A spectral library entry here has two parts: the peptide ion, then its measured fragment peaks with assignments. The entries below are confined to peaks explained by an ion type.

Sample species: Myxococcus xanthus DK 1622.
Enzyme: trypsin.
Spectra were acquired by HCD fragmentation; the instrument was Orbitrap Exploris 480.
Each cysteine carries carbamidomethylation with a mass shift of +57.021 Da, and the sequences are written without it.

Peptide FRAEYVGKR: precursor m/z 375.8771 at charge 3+
285.204 8 y2-H2O+
303.215 11 y2+
304.176 7 b2+
311.688 9 y5++
343.209 10 y3-NH3+
360.236 100 y3+
459.305 29 y4+
476.263 10 b8++
504.258 54 b4+
639.328 9 a5+
667.320 60 b5+
Estimated probability: 99%

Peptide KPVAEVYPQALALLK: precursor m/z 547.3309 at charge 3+
260.197 9 y2+
297.155 9 int. PQA
300.155 5 int. VAE
369.251 6 int. ALAL
397.208 9 int. PVAE
410.238 5 int. PQAL
418.766 18 y8-NH3++
427.279 87 y8++
444.318 11 y4+
481.279 10 int. PQALA
496.275 8 int. PVAEV
525.303 22 b5+
557.401 12 y5+
594.363 12 int. PQALAL
596.376 7 a6+
624.372 100 b6+
628.440 36 y6+
739.475 9 y7-NH3+
756.497 20 y7+
759.442 6 a7+
787.435 62 b7+
853.550 70 y8+
Estimated probability: 99%

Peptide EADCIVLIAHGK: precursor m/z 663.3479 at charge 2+
298.100 17 b3-H2O+
341.194 31 y3+
412.231 41 y4+
458.133 16 b4-H2O+
525.314 33 y5+
563.306 13 y10++
638.399 59 y6+
654.345 15 prec-H2O++
737.467 100 y7+
850.548 30 y8+
914.479 12 b8+
1010.573 18 y9+
1125.605 20 y10+
Estimated probability: 99%

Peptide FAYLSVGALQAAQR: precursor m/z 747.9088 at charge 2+
277.155 5 int. YL
303.179 5 y2+
374.215 7 y3+
382.177 35 b3+
445.252 11 y4+
564.285 6 b5-H2O+
573.311 13 y5+
686.396 17 y6+
757.436 18 y7+
814.455 100 y8+
913.521 37 y9+
1000.555 87 y10+
1113.638 23 y11+
1276.713 7 y12+
Estimated probability: 99%

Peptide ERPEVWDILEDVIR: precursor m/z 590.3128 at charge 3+
302.114 18 int. WD
502.300 43 y4+
512.250 16 b4+
611.317 35 b5+
631.342 91 y5+
744.428 88 y6+
857.510 28 y7+
912.425 100 b7+
972.535 18 y8+
1025.502 34 b8+
Estimated probability: 99%

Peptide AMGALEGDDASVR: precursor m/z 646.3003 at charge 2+
260.106 59 b3+
303.149 16 a4+
331.144 28 b4+
361.220 5 y3+
432.257 16 y4+
481.238 4 y9++
547.283 15 y5+
662.308 10 y6+
719.332 90 y7+
830.364 10 y8-H2O+
848.375 100 y8+
961.458 67 y9+
1032.496 12 y10+
1089.517 63 y11+
Estimated probability: 99%